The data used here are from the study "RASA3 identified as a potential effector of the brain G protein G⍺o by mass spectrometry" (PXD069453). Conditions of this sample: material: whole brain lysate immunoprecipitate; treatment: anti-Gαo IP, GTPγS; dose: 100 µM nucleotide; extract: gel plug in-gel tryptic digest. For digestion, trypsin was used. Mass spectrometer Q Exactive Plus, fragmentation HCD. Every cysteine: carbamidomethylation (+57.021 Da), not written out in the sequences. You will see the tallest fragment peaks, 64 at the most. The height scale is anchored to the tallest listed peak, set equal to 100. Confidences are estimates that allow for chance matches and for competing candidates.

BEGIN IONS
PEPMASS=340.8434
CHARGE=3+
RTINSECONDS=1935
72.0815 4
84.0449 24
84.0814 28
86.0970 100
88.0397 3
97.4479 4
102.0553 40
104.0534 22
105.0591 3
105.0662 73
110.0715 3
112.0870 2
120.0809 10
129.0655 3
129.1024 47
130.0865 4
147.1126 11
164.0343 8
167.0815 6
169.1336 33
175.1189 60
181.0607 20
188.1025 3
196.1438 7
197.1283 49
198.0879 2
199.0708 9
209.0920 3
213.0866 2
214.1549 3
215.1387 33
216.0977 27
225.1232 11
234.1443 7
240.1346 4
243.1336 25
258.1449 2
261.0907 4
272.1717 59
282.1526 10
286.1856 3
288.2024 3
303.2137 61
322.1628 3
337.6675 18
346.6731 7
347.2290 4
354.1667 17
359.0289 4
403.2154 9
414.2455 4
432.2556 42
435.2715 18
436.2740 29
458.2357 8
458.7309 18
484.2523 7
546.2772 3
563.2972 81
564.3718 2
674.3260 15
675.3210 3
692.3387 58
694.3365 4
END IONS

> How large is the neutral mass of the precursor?
That works out to 1019.508 Da: (m/z − 1.00728) × 3.

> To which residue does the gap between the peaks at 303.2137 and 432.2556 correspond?
Peak-to-peak difference 129.0419; matches glutamate (E), residue mass 129.0426.

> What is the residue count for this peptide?
It has 8 residues.

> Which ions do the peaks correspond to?
84.0449 [immonium E-H2O] | 84.0814 [immonium K-NH3] | 86.0970 [immonium L/I] | 102.0553 [immonium E] | 104.0534 [immonium M] | 112.0870 [immonium R-NH3] | 175.1189 [y1] | 188.1025 [a2] | 198.0879 [b2-H2O] | 199.0708 [b2-NH3] | 215.1387 [internal LE-CO] | 216.0977 [b2] | 225.1232 [internal LE-H2O] | 240.1346 [internal EK-H2O] | 243.1336 [internal LE] | 258.1449 [internal EK] | 261.0907 [internal EM] | 282.1526 [y4++] | 286.1856 [y2-NH3] | 303.2137 [y2] | 337.6675 [y5-H2O++] | 346.6731 [y5++] | 403.2154 [y6++] | 414.2455 [y3-H2O] | 432.2556 [y3] | 458.2357 [y7-H2O++] | 458.7309 [y7-NH3++] | 563.2972 [y4] | 674.3260 [y5-H2O] | 692.3387 [y5]

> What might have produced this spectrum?
SQLEMEKR [99%]

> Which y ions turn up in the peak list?
y1, y2, y3, y4, y5 and y6.

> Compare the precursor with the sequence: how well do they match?
theoretical_mz=340.8429; error=+1.4 ppm.

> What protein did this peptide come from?
Protein phosphatase 1 regulatory subunit 12A (Ppp1r12a, Q9DBR7), residues 977 to 984.